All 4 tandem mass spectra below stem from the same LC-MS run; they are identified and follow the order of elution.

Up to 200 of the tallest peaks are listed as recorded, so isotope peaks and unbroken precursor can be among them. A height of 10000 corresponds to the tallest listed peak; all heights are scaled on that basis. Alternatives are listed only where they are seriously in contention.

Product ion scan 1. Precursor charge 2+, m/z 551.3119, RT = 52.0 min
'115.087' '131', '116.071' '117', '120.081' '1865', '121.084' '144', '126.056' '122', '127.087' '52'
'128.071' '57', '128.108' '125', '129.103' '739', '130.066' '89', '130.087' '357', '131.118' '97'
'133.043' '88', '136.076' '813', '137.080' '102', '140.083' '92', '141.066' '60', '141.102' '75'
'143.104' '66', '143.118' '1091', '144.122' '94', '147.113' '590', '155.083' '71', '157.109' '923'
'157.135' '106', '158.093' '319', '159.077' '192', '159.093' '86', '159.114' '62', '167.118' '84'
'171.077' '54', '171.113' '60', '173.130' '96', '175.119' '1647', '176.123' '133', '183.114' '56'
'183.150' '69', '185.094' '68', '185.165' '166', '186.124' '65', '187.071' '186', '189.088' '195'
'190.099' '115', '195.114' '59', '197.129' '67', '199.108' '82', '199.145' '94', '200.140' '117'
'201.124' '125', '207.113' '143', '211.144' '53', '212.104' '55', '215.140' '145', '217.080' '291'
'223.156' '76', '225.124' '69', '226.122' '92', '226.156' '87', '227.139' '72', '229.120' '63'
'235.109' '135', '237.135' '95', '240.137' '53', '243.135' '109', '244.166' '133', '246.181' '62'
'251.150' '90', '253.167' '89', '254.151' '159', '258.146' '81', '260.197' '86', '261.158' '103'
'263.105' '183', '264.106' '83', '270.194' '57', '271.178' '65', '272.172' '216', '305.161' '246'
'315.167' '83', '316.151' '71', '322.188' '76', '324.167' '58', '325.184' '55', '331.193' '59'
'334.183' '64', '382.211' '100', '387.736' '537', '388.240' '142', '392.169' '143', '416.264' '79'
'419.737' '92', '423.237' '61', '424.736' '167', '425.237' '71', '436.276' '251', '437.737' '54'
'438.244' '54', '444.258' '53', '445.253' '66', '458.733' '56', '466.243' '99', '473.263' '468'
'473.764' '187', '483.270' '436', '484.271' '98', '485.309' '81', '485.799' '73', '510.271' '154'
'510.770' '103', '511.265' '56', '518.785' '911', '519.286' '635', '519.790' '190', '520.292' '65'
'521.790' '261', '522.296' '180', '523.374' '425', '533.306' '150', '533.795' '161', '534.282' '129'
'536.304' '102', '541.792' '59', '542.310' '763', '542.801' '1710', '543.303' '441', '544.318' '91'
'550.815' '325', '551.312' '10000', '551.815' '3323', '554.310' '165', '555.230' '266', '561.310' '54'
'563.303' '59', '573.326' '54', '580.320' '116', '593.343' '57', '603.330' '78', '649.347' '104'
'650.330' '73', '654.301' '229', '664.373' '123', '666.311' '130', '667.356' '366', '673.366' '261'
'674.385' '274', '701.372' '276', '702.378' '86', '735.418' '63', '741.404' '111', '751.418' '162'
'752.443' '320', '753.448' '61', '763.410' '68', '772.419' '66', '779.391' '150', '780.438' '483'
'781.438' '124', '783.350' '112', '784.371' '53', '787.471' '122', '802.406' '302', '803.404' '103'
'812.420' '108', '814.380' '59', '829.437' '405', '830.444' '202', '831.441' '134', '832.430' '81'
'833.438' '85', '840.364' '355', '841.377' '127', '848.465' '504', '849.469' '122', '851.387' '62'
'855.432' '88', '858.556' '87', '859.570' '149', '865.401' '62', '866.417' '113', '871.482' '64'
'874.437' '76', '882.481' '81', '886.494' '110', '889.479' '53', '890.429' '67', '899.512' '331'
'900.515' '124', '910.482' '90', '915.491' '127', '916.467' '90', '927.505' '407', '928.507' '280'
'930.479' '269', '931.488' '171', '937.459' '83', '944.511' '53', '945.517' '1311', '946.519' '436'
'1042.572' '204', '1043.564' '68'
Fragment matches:
y1 175.119
y2 322.188
y5 593.343
y6 664.373
y7 751.418
y8 848.465
y8^2 424.736
y9 945.517
y9^2 473.263
b4 438.244
b6 580.320
b7 667.356
b7^2 334.183
b8 780.438
b9 927.505
y1-H2O 157.109
y1-NH3 158.093
y2-NH3 305.161
b2-NH3 237.135
b7-H2O 649.347
b7-NH3 650.330
b8-NH3 763.410
b8-NH3^2 382.211
b9-NH3 910.482
a8 752.443
a9 899.512
precursor-H2O^2 542.310
precursor-NH3^2 542.801
precursor^2 551.312
imm(F) 120.081
imm(F) 13C 121.084
y1 13C 176.123
y8^2 13C 425.237
y9^2 13C 473.764
precursor-NH3^2 13C 543.303
precursor^2 13C 551.815
a8 13C 753.448
b8 13C 781.438
y8 13C 849.469
a9 13C 900.515
b9 13C 928.507
y9 13C 946.519
Proposed peptides:
1. RPPSAASLFR | almost certain, 99%
Backbone bonds with an ion: 9 of 9
Residues whose order the peaks leave open: none

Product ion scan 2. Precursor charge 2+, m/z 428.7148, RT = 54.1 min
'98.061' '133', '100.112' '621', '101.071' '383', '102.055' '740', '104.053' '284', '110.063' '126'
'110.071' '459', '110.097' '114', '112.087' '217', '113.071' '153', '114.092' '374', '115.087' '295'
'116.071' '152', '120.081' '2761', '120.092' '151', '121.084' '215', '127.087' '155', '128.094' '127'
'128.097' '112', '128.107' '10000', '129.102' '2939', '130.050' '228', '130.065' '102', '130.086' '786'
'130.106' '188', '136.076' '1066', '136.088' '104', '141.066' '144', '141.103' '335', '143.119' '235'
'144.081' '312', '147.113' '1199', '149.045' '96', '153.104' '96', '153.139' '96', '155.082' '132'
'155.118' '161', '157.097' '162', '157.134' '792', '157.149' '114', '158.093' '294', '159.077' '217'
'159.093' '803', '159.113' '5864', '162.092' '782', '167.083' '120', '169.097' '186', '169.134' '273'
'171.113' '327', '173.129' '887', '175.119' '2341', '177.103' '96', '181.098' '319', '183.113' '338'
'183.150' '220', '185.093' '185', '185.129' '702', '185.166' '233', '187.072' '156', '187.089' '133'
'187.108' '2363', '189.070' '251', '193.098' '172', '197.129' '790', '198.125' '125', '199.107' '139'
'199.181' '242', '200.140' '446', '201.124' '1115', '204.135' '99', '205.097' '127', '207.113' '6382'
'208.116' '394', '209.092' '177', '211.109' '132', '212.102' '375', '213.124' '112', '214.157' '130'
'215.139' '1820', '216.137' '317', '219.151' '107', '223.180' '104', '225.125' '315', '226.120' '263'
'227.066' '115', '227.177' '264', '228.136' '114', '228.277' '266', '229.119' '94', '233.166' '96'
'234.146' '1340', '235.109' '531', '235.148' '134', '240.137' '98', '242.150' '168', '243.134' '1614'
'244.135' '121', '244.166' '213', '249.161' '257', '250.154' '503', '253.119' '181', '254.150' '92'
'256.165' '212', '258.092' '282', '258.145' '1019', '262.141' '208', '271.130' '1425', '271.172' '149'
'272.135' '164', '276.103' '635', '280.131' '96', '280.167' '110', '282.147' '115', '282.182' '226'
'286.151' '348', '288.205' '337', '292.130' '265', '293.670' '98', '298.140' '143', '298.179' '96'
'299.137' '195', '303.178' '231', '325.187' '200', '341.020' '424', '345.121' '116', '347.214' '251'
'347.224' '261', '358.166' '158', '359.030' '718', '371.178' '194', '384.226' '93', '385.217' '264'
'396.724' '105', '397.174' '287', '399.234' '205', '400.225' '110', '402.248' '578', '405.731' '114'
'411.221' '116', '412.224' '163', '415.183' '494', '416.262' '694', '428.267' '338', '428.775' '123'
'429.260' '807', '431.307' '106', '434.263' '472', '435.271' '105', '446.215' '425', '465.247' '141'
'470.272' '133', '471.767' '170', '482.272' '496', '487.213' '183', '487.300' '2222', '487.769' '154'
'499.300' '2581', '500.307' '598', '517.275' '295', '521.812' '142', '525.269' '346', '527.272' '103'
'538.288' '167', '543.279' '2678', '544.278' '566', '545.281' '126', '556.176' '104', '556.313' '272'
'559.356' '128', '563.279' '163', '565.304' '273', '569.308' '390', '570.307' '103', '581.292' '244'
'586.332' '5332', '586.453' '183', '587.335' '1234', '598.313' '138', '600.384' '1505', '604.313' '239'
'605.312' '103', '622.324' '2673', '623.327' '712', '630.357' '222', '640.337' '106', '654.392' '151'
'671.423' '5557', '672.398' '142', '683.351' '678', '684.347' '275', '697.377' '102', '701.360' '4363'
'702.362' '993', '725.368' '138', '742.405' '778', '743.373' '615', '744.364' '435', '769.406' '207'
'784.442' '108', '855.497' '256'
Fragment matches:
y1 147.113
y2 234.146
y4 434.263
y5 565.304
y6 622.324
b2 235.109
b3 292.130
y1-H2O 129.102
y1-NH3 130.086
y2-H2O 216.137
y6-H2O 604.313
a2 207.113
imm(M) 104.053
imm(F) 120.081
imm(F) 13C 121.084
a2 13C 208.116
y2 13C 235.148
y6-H2O 13C 605.312
y6 13C 623.327
Proposed peptides:
1. SFGMSISK | almost certain, 99%
Backbone bonds with an ion: 5 of 7
Protein's organism: Bombyx mori
Residues whose order the peaks leave open: S1-F2, S5-I6

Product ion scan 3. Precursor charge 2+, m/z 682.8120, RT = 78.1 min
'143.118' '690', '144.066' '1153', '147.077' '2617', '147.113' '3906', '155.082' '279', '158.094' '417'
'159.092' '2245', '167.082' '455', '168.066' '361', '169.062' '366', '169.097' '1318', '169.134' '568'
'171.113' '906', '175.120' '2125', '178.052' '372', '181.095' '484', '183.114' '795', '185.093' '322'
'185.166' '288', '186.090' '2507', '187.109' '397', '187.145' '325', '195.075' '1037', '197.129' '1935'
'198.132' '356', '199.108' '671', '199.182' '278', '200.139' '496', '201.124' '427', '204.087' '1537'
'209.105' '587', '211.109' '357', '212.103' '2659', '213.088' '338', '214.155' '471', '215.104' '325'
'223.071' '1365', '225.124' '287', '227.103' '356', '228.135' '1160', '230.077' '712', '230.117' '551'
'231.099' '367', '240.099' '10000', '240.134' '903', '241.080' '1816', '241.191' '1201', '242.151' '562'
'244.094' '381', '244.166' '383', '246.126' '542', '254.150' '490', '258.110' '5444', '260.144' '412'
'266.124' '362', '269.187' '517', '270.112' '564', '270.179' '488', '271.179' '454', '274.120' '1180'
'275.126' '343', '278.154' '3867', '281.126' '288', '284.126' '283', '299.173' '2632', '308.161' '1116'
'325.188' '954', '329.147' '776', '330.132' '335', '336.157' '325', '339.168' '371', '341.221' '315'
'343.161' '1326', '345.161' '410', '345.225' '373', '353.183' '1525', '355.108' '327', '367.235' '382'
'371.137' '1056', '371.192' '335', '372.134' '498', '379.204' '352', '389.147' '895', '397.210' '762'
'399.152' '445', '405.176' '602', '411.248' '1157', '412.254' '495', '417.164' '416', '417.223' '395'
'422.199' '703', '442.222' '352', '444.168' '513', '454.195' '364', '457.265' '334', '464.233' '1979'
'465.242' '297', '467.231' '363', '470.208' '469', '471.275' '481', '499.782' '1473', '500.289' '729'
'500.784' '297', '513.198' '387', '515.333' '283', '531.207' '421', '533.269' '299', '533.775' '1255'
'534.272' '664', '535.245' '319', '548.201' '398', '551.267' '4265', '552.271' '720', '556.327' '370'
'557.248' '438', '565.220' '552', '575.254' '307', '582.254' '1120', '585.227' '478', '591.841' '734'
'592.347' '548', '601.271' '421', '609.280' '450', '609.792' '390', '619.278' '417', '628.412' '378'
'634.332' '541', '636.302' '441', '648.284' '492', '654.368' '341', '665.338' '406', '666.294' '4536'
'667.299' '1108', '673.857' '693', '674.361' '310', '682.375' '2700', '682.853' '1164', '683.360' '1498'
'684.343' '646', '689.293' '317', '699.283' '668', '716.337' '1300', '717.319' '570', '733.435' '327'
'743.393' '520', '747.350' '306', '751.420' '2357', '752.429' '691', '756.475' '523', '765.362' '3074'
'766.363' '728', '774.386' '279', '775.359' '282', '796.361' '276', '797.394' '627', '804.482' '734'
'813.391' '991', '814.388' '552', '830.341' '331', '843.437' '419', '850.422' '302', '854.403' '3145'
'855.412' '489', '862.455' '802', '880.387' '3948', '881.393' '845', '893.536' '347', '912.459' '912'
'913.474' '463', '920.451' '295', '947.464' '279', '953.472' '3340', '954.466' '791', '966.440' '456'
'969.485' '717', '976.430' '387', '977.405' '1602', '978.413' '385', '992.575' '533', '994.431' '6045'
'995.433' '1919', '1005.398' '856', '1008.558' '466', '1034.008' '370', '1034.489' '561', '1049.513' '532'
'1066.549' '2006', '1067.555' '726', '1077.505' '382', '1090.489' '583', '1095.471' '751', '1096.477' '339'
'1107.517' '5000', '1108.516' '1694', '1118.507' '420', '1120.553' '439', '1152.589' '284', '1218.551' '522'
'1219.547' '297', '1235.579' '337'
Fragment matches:
y1 147.113
y2 278.154
y3 464.233
y4 551.267
y5 666.294
y6 765.362
y7 880.387
y8 994.431
y9 1107.517
y10 1235.579
b2 258.110
b3 371.192
y2-H2O 260.144
y5-H2O 648.284
y6-H2O 747.350
y8-H2O 976.430
y8-NH3 977.405
y9-NH3 1090.489
y10-NH3 1218.551
y10-H2O^2 609.280
b2-H2O 240.099
b2-NH3 241.080
b3-H2O 353.183
b4-H2O 467.231
b5-H2O 582.254
a2 230.117
int. DV-CO 187.109
int. LN-CO 200.139
int. QL-CO 214.155
int. DV 215.104
int. LN 228.135
int. ND 230.077
int. QL 242.151
int. SW-CO 246.126
int. SW 274.120
int. NDV 329.147
int. DVD 330.132
int. LND 343.161
int. DSW-H2O 371.137
int. DSW 389.147
int. DVDS 417.164
imm(W) 159.092
int. SW 13C 275.126
y4 13C 552.271
y5 13C 667.299
y6 13C 766.363
y7 13C 881.393
y8-NH3 13C 978.413
y8 13C 995.433
y9 13C 1108.516
y10-NH3 13C 1219.547
Proposed peptides:
1. EQLNDVDSWMK | almost certain, 99%
Backbone bonds with an ion: 10 of 10
Residues whose order the peaks leave open: none
Further peaks fit a co-eluting peptide: ANLIVGYVSTGDR [z=2] - y1 175.120, b3 299.173, b4 412.254, y5 535.245, y8 854.403, y9 953.472, y10 1066.549

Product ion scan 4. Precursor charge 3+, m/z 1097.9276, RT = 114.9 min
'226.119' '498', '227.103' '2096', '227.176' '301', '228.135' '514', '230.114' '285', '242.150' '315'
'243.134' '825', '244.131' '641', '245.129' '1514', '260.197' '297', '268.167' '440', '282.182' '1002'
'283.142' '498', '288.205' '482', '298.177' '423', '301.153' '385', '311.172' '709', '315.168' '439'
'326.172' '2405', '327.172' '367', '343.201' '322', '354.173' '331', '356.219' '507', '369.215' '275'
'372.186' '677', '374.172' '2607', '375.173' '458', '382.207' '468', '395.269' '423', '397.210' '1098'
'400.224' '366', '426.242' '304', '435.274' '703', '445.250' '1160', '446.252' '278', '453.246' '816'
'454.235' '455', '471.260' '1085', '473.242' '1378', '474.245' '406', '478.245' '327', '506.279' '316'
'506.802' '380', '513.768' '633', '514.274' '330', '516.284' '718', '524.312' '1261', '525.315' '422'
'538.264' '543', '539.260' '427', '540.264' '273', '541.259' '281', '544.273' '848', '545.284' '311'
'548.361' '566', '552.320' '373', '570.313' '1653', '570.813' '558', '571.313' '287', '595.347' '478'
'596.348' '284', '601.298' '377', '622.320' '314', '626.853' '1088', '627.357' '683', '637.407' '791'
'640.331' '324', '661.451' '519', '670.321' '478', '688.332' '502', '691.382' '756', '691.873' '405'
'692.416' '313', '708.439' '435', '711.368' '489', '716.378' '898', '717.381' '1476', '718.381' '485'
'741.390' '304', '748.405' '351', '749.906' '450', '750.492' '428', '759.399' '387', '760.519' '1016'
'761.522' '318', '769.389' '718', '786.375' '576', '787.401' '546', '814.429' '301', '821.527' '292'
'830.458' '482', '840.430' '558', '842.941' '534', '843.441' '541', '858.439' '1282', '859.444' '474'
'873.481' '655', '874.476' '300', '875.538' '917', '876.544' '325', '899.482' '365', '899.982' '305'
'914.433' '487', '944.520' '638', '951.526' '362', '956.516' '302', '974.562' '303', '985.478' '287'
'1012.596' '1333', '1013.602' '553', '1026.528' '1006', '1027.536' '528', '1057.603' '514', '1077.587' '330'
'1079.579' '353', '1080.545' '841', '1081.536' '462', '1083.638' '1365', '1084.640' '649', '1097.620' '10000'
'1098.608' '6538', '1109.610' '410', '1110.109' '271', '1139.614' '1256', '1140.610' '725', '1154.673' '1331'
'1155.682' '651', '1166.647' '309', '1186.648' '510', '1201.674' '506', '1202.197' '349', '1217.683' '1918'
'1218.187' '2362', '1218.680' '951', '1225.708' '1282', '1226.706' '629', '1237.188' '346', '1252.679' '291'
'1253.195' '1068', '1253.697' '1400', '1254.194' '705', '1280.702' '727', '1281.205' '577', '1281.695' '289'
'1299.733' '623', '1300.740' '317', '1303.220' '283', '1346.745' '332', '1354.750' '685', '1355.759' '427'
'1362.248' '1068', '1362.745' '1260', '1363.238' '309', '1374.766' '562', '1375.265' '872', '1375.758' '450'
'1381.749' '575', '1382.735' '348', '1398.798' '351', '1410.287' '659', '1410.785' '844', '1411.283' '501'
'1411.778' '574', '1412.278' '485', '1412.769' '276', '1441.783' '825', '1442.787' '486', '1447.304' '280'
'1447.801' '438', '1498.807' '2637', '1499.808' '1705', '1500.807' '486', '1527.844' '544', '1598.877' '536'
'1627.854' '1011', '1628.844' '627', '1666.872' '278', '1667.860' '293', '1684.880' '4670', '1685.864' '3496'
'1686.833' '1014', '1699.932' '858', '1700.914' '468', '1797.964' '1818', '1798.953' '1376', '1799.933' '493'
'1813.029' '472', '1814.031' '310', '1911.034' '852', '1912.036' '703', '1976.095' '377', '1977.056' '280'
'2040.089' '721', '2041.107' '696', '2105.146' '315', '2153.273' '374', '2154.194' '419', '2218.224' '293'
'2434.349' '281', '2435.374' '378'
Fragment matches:
y2 288.205
y3 435.274
y4 548.361
y5 661.451
y6 760.519
y7 875.538
y8 1012.596
y8^2 506.802
y9 1083.638
y10 1154.673
y11 1225.708
y12 1354.750
y13 1441.783
y14 1498.807
y14^2 749.906
y15 1627.854
y15^2 814.429
y16 1684.880
y16^2 842.941
y17 1797.964
y17^2 899.482
y18 1911.034
y19 2040.089
y23 2434.349
y23^2 1217.683
y24^2 1253.195
y27^2 1374.766
y28^2 1410.287
b2 245.129
b3 374.172
b4 473.242
b5 544.273
b6 601.298
b7 688.332
b8 787.401
b9 858.439
b11 1026.528
b12 1139.614
b14 1381.749
y14-NH3^2 741.390
y16-H2O 1666.872
b7-H2O 670.321
b8-H2O 769.389
b9-H2O 840.430
a4 445.250
a5 516.284
int. GSV-H2O 226.119
int. PE 227.103
int. LL 227.176
int. VAG 228.135
int. LE 243.134
int. GSV 244.131
int. VAP 268.167
int. PAL 282.182
int. VAGS 315.168
int. PEV 326.172
int. LLE 356.219
int. PALL 395.269
int. PEVA 397.210
int. PEVAG 454.235
int. PALLE 524.312
b3 13C 375.173
a4 13C 446.252
b4 13C 474.245
int. PALLE 13C 525.315
y6 13C 761.522
y16^2 13C 843.441
b9 13C 859.444
y7 13C 876.544
y17^2 13C 899.982
y8 13C 1013.602
b11 13C 1027.536
y9 13C 1084.640
b12 13C 1140.610
y10 13C 1155.682
y23^2 13C 1218.187
y23^2 13C2 1218.680
y11 13C 1226.706
y24^2 13C 1253.697
y24^2 13C2 1254.194
y12 13C 1355.759
y27^2 13C 1375.265
y27^2 13C2 1375.758
y28^2 13C 1410.785
y28^2 13C2 1411.283
y28^2 13C3 1411.778
y13 13C 1442.787
y14 13C 1499.808
y14 13C2 1500.807
y15 13C 1628.844
y17 13C 1798.953
y18 13C 1912.036
y19 13C 2041.107
Proposed peptides:
1. FPEVAGSVAPALLELLGEGSEAAAHDVLLFLR | highly likely, 95%
Backbone bonds with an ion: 28 of 31
Residues whose order the peaks leave open: F1-P2, P10-A11, L31-R32

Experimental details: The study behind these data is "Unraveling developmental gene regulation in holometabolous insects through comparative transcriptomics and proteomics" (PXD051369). The sample derives from Bombyx mori. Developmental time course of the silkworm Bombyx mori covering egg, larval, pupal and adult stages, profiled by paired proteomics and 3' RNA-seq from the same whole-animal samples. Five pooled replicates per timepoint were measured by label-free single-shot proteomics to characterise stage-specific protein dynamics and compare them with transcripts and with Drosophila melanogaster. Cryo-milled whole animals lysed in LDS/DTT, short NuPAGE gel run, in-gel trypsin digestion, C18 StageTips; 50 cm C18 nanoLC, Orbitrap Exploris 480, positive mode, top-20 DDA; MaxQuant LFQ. Recorded for this sample: material: whole animal; time: pupa, day 3 post-pupation; stage: pupa. The protease used was trypsin. For these measurements the instrument was Orbitrap Exploris 480 and fragmentation was done by HCD.